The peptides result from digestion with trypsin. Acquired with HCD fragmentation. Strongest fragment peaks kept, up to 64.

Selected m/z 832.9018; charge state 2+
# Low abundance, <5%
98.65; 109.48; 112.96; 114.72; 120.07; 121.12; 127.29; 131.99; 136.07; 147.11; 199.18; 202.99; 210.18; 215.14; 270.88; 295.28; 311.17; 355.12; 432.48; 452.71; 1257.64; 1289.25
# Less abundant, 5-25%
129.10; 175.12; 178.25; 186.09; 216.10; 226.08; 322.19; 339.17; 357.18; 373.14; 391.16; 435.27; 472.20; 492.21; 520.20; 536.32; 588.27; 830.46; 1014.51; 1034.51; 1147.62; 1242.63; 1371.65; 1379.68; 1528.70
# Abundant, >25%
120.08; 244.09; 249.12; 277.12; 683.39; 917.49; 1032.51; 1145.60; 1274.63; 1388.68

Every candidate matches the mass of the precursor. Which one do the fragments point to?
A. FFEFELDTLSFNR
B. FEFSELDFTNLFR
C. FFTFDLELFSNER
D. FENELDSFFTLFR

Option: D; peptide: FENELDSFFTLFR. The b and y ion matches total 1 for A, 5 for B, 1 for C and 14 for D.

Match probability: 0.99
Peak annotations: immonium F = 120.08, y1 = 175.12, int TL = 215.14, int EN-CO = 216.10, int EN-H2O = 226.08, int EN = 244.09, a2 = 249.12, b2 = 277.12, y2 = 322.19, int NEL-H2O = 339.17, int ENE-H2O = 355.12, int NEL = 357.18, int ENE = 373.14, b3 = 391.16, y3 = 435.27, int NELD = 472.20, a4 = 492.21, b4 = 520.20, y4 = 536.32, y5 = 683.39, y6 = 830.46, y7 = 917.49, y8-H2O = 1014.51, y8 = 1032.51, y9 = 1145.60, y10 = 1274.63, y11-NH3 = 1371.65, y11 = 1388.68